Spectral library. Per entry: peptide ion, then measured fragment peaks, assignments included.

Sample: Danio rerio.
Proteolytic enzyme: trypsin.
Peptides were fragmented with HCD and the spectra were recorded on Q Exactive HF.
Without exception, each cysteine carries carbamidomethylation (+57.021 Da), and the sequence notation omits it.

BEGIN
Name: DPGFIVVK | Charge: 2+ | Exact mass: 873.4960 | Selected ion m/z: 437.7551
143.0945,551; 143.1175,187; 145.0493,133; 147.1127,130 <y1>; 165.0488,98; 170.0968,113; 175.1193,109; 181.1338,115; 184.1317,109; 185.0923,348 <a2>;
189.1367,87; 201.1231,127; 202.1077,125; 204.1020,193; 211.0537,108; 213.0881,147 <b2>; 216.1024,101; 216.9528,999; 231.0767,156; 243.1469,255;
243.6434,98; 246.1817,155 <y2>; 257.6215,136; 292.2012,110; 303.9728,161; 304.0142,166; 318.1811,115 <int GFI>; 337.1817,447; 339.1461,248; 345.2478,148 <y3>;
380.2428,448 <y7++>; 401.1528,107; 417.2507,146 <int GFIV>; 420.2328,156; 420.7456,107; 421.2087,194; 458.3347,104 <y4>; 592.3153,157; 605.4072,118 <y5>; 659.2847,99;
662.4193,301 <y6>; 705.3894,149; 775.4097,157; 883.4815,105
END
Certainty: very high, 99%